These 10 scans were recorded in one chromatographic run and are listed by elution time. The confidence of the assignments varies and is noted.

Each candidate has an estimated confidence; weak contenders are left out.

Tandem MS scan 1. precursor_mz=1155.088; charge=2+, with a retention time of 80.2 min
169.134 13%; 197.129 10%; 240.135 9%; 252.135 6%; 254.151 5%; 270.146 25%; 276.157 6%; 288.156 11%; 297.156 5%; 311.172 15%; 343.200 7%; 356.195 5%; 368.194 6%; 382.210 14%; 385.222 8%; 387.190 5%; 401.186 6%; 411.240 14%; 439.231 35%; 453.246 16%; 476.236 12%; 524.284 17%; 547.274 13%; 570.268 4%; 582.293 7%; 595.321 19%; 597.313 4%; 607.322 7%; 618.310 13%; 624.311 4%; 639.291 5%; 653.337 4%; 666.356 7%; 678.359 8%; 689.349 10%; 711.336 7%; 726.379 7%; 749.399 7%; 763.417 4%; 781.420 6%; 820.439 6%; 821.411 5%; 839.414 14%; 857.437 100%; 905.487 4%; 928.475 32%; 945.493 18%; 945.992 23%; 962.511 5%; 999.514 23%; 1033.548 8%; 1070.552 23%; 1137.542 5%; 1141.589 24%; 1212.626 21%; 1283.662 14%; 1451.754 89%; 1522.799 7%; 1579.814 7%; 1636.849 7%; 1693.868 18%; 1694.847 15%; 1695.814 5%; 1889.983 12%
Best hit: LSSMPVGGGAPAAAAAAAPAAAAAEEK with an M+1 precursor - almost certain, 99%
Monoisotopic mass: 2307.1529 Da
Observed mass: 2308.161 Da (M+1 peak)
Fragment assignments: y9 857.437 | int PVGGGA 439.231 | y10 928.475 | b3-H2O 270.146 | y13 1141.589 | y12 1070.552 | y23++ iso1 945.992 | y11 999.514 | y14 1212.626 | y23++ 945.493 | y21 1693.868 | int PAAAAA 453.246 | int PVGG 311.172 | int PAAAA 382.210 | b10-H2O 839.414 | y15 1283.662 | int PV-CO 169.134 | y6 618.310 | y5 547.274 | y23 1889.983 | y4 476.236 | b3 288.156 | y7 689.349 | int PV 197.129 | int APA 240.135 | y19 1579.814 | y17++ 726.379 | y18 1522.799 | int PVGGG 368.194 | b4-H2O 401.186 | y2 276.157 | int PVG 254.151 | int GAPA 297.156 | y3-H2O 387.190 | b6-H2O 597.313

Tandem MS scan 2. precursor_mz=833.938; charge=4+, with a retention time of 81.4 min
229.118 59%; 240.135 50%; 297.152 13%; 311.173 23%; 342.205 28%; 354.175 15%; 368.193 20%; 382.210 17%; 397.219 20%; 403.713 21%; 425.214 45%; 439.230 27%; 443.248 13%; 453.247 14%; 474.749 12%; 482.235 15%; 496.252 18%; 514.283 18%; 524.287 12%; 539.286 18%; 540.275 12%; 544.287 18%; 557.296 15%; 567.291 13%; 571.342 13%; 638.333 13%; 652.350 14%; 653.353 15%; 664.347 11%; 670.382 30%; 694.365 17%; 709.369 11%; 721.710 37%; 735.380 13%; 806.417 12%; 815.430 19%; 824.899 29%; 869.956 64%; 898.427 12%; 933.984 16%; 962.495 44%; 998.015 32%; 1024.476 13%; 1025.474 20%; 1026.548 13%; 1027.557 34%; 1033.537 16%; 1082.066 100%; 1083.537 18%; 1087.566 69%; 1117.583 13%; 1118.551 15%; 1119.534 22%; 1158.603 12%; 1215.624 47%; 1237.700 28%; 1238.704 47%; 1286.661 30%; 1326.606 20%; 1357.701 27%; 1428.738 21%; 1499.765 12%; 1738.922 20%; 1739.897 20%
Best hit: DLITNIGSGVGAAPAAGGAPAAAAAAGAPAEEKKEEK with an M+1 precursor - almost certain, 99%
Monoisotopic mass: 3330.7056 Da
Organism: Bombyx mori
Observed mass: 3331.723 Da (M+1 peak)
Fragment assignments: y24++ 1082.066 | y9 1087.566 | y18++ 869.956 | b2 229.118 | int AAP 240.135 | y11 1215.624 | int PAAGGA 425.214 | y21++ 962.495 | y24+++ 721.710 | b11 1027.557 | y22++ 998.015 | y12 1286.661 | b6 670.382 | b3 342.205 | y13 1357.701 | int AAPA 311.173 | y14 1428.738 | y18 1738.922 | y9++ 544.287 | b5-H2O 539.286 | int PAAAA 382.210 | y20++ 933.984 | y23++ 1033.537 | b5 557.296 | b6-NH3 653.353 | int PAAAAA 453.247 | b4 443.248 | y25++ 1117.583 | y10 1158.603 | y15 1499.765 | b5-NH3 540.275

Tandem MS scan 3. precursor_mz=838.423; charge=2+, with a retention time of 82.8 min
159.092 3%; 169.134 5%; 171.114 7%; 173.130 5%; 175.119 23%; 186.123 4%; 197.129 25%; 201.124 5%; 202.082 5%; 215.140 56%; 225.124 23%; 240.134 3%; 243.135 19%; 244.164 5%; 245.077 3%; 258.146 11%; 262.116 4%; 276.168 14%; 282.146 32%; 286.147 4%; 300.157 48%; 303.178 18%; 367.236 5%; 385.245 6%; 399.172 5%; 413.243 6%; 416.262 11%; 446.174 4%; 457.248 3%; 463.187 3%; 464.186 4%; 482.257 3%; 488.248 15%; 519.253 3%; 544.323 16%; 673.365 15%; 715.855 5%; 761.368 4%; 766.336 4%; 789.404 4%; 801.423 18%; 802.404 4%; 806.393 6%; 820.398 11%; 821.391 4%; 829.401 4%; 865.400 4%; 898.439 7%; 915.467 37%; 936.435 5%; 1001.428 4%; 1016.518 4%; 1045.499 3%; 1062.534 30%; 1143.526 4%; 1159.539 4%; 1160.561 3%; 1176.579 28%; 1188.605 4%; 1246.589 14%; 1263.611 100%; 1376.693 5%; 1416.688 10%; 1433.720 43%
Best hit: [+42.0106]-SIGISNFNQEQIQR - more likely than not, 80%
Observed mass: 1674.831 Da
Fragment assignments: y10 1263.611 | a2 215.140 | b3 300.157 | y12 1433.720 | y7 915.467 | b3-H2O 282.146 | y8 1062.534 | y9 1176.579 | y1 175.119 | b2-H2O 225.124 | b2 243.135 | y2 303.178 | y6 801.423 | y4 544.323 | y5 673.365 | y10-NH3 1246.589 | y3 416.262 | int GIS 258.146 | y12-NH3 1416.688 | int IG 171.114 | y7-NH3 898.439 | b4 413.243 | a4 385.245 | y11 1376.693 | int IS 201.124 | int IS-CO 173.130 | int SN 202.082 | int GIS-H2O 240.134 | b5-H2O 482.257

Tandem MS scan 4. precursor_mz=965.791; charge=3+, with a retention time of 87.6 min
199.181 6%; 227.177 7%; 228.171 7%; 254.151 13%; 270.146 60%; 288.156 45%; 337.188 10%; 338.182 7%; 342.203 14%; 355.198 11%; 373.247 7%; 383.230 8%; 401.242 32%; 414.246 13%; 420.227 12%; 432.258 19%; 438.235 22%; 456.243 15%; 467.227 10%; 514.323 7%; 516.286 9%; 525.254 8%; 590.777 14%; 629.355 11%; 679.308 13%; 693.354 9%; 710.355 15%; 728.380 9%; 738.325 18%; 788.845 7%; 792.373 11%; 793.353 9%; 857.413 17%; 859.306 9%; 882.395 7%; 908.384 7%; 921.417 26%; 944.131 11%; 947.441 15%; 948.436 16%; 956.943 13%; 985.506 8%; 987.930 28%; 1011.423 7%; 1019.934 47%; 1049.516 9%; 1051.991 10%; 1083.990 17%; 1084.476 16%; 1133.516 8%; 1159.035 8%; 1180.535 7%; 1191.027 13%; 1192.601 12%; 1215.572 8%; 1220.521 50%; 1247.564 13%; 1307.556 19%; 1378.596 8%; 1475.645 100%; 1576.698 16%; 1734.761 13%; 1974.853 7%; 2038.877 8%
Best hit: SSILLDVKPWDDETDMKEM[+15.9949]ENQVR with an M+1 precursor - highly likely, 90%
Monoisotopic mass: 2893.3474 Da
Organism: Bombyx mori
Observed mass: 2894.351 Da (M+1 peak)
Fragment assignments: b3-H2O 270.146 | y16++ 1019.934 | b3 288.156 | b4 401.242 | y16-CH4SO++ 987.930 | y7 921.417 | y17++ 1083.990 | y7-CH4SO 857.413 | y13-CH4SO 1576.698 | y9++ 590.777 | int LLD 342.203 | y19++ 1191.027 | y20++ 1247.564 | b6 629.355 | y6 792.373 | p-CH4SO+++ 944.131 | b18++ 1051.991 | y4 516.286 | y8 1049.516 | b4-H2O 383.230 | y8-CH4SO 985.506 | y8++ 525.254 | y11-H2O 1378.596 | y16 2038.877 | y18++ 1133.516 | y19-CH4SO++ 1159.035 | y20-CH4SO++ 1215.572 | y16-CH4SO 1974.853 | b5 514.323 | y16-NH3++ 1011.423 | a4 373.247 | y9 1180.535

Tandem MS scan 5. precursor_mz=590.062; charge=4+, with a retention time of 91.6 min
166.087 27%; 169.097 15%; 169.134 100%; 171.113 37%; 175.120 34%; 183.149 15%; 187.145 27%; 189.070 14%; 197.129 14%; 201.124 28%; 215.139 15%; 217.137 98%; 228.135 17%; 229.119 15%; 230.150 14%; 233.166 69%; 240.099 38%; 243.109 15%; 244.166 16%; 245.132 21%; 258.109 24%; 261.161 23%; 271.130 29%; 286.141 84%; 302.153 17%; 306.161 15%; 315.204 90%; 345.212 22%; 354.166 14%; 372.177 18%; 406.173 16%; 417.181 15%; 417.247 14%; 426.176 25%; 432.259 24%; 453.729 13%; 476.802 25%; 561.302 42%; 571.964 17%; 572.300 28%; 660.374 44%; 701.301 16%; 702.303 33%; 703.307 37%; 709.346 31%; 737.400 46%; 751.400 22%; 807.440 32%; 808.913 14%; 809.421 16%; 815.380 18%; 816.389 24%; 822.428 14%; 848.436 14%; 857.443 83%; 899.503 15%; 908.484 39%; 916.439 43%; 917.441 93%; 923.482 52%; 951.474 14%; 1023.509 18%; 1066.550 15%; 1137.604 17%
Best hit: IMGLDLPDGGHLTHGFFTATKK with an M+1 precursor - highly likely, 90%
Monoisotopic mass: 2355.2045 Da
Organism: Bombyx mori
Observed mass: 2356.219 Da (M+1 peak)
Fragment assignments: a2 217.137 | y16++ 857.443 | y16+++ iso1 572.300 | y14++ 751.400 | b2 245.132 | b3 302.153 | y10 1137.604 | y16+++ 571.964 | y15++ iso1 809.421 | y8 899.503 | y15++ 808.913 | y16-H2O++ 848.436

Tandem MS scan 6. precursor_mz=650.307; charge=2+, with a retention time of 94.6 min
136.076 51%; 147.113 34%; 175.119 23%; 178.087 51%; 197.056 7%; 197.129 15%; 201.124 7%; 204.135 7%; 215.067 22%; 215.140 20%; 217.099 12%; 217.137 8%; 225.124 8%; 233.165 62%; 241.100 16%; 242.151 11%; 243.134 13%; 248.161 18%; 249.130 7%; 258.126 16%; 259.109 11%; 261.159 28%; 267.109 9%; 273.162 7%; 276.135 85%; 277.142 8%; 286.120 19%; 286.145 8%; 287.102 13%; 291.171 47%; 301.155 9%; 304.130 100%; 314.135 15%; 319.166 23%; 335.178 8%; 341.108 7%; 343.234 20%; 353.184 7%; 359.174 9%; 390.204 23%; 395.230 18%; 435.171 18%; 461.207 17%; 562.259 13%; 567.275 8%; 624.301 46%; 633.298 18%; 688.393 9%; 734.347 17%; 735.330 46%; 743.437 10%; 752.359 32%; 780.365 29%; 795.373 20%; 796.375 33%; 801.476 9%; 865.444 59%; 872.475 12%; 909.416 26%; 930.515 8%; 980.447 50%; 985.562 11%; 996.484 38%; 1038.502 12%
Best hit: [+42.0106]-NFMIQGGDFTK - more likely than not, 65%
Observed mass: 1298.599 Da
Fragment assignments: b2 304.130 | a2 276.135 | y8 865.444 | y6 624.301 | y7-NH3 735.330 | y9 996.484 | y1 147.113 | y7 752.359 | b2-H2O 286.120 | y3 395.230 | b3 435.171 | y2 248.161 | y7-H2O 734.347 | b2-NH3 287.102 | y5 567.275

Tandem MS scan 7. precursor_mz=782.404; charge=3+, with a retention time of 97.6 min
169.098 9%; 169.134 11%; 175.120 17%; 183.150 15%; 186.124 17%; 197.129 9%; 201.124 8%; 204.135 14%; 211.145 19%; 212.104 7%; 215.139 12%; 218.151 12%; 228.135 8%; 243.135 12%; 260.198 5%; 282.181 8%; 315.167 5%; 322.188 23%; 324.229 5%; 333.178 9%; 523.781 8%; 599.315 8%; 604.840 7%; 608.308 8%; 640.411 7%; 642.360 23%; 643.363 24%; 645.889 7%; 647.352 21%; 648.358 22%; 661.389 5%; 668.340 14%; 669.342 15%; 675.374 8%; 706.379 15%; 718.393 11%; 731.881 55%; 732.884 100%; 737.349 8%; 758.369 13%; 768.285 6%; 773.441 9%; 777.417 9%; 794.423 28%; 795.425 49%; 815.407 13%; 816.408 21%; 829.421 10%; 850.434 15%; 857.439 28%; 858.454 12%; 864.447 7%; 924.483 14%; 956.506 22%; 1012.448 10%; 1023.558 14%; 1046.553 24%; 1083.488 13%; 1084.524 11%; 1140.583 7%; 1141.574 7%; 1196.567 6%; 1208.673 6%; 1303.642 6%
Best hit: KGSLEDQVVQTNPVLEAFGN[+0.9840]AK - almost certain, 98%
Monoisotopic mass: 2344.1911 Da
Observed mass: 2344.190 Da
Fragment assignments: b8 857.439 | y15++ 794.423 | y10 1046.553 | b9 956.506 | b2 186.124 | y8 850.434 | b7 758.369 | y2 218.151 | y16++ 858.454 | b2-NH3 169.098 | y3 333.178 | y7 737.349 | y2-NH3 201.124 | y6 608.308 | y10++ 523.781 | y3-H2O 315.167

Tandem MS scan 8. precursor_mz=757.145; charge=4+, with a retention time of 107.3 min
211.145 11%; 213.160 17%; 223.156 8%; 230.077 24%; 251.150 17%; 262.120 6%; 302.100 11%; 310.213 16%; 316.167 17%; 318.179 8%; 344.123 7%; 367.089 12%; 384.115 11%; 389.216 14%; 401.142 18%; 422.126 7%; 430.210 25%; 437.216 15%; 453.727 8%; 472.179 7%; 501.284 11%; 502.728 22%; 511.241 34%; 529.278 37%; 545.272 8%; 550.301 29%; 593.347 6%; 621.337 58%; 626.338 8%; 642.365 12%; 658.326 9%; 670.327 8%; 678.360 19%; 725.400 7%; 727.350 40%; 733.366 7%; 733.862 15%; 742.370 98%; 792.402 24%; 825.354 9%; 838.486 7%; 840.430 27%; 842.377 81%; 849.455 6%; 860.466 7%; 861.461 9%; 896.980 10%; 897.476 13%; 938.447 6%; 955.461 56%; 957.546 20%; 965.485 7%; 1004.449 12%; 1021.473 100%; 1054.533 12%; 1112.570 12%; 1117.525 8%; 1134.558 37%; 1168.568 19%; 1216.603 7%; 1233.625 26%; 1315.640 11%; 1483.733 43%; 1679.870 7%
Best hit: HLADLAGNNDIVLPVPAFNVIN[+0.9840]GGSHAGNK - almost certain, 99%
Monoisotopic mass: 3024.5417 Da
Observed mass: 3024.551 Da
Fragment assignments: b10 1021.473 | y15++ 742.370 | y9 842.377 | b6 621.337 | y10 955.461 | y15 1483.733 | y8 727.350 | int PAFNV 529.278 | b11 1134.558 | b10++ 511.241 | b5 550.301 | y17++ 840.430 | b12 1233.625 | int PAFN 430.210 | b8 792.402 | int ND 230.077 | b10-NH3++ 502.728 | y12 1168.568 | b7 678.360 | int GNND 401.142 | int PAF 316.167 | int IV 213.160 | b2 251.150 | int VLP 310.213 | b4 437.216 | y15-NH3++ 733.862 | y4 389.216 | y18++ iso1 897.476 | b10-NH3 1004.449 | int PAFNVI 642.365 | y11 1054.533 | int LP 211.145 | y13 1315.640 | y18++ 896.980 | y9-NH3 825.354 | y13++ 658.326 | b11-NH3 1117.525 | y3 318.179 | b9++ 453.727 | y7 670.327 | a2 223.156 | y15-H2O++ 733.366 | int NND 344.123 | b12-NH3 1216.603 | int FN 262.120 | a6 593.347

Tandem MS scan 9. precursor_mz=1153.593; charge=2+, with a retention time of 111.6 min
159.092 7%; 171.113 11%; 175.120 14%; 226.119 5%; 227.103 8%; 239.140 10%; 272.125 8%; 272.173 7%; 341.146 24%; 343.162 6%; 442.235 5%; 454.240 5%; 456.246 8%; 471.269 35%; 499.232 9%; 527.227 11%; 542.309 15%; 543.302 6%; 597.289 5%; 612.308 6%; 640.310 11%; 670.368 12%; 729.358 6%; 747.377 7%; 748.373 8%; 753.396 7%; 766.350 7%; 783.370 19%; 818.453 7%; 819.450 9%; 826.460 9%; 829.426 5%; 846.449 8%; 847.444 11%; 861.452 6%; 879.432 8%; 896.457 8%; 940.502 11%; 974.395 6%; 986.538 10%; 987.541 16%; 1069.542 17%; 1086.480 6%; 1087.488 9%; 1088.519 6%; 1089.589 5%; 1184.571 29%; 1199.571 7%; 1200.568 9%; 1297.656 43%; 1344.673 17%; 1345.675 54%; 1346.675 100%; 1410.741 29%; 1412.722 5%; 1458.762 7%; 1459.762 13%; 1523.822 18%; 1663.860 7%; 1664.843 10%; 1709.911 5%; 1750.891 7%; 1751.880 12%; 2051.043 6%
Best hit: [+42.0106]-LTPENWLILDENGVQAPAQR - more likely than not, 75%
Observed mass: 2305.171 Da
Fragment assignments: y12 1297.656 | y4 471.269 | y13 1410.741 | y11 1184.571 | int PEN 341.146 | b6 783.370 | y14 1523.822 | y10 1069.542 | y5 542.309 | y1 175.120 | y6 670.368 | int PENW 527.227 | int PENWL 640.310 | y9 940.502 | b2-H2O 239.140 | y8 826.460 | b7 896.457 | y15-H2O++ 846.449 | b7-NH3 879.432 | W immonium 159.092 | b6-NH3 766.350 | int PENWLI 753.396 | y15 1709.911 | y4-NH3 454.240 | b5 597.289

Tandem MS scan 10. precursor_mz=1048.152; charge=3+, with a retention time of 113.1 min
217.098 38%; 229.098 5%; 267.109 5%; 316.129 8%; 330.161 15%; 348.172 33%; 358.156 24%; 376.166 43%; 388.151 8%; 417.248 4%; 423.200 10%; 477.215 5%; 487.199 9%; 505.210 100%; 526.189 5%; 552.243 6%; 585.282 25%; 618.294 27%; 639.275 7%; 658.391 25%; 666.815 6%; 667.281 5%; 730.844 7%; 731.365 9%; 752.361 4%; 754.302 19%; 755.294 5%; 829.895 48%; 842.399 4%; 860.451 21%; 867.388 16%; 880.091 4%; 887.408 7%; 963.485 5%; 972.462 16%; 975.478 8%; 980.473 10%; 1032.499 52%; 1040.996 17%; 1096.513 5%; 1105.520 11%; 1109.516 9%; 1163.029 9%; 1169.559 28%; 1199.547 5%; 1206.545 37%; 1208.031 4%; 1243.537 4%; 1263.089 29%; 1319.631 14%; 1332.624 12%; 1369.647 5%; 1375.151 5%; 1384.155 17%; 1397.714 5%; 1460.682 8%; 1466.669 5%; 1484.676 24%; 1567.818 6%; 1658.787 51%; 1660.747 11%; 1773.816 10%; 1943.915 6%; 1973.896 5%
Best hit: [+42.0106]-FWEIISDEHGIDPTGAYHGDSDLQLER - about even, 45%
Observed mass: 3141.434 Da
Fragment assignments: b3 505.210 | y9 1032.499 | y15 1658.787 | y15++ 829.895 | b2 376.166 | y22++ 1206.545 | a2 348.172 | y23++ 1263.089 | y10 1169.559 | b4 618.294 | y10++ 585.282 | y5 658.391 | b2-H2O 358.156 | b12 1484.676 | y7 860.451 | y19++ 1040.996 | y25++ 1384.155 | y18++ 972.462 | y24++ 1319.631 | y11 1332.624 | y20++ 1105.520 | int HGID 423.200 | y16 1773.816 | b3-H2O 487.199 | y21++ 1163.029 | y8 975.478 | int WE 316.129 | y13 1460.682 | y16++ 887.408 | y13++ 730.844 | y11++ 666.815 | y18 1943.915 | int EH 267.109 | y20-H2O++ 1096.513 | y25-H2O++ 1375.151 | b11 1369.647 | b12-H2O 1466.669 | b9 1199.547 | a3 477.215 | b17 1973.896 | y24+++ 880.091 | y3 417.248

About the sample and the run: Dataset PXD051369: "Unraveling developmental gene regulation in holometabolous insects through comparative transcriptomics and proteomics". Organism(s): Bombyx mori. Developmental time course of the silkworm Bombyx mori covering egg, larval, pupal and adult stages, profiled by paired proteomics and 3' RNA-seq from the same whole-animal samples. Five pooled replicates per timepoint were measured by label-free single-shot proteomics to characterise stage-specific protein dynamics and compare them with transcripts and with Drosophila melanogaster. The sample: material: whole animal; time: pupa, day 3 post-pupation; stage: pupa. Proteins were subjected to digestion with trypsin. Data were collected with HCD fragmentation on Orbitrap Exploris 480.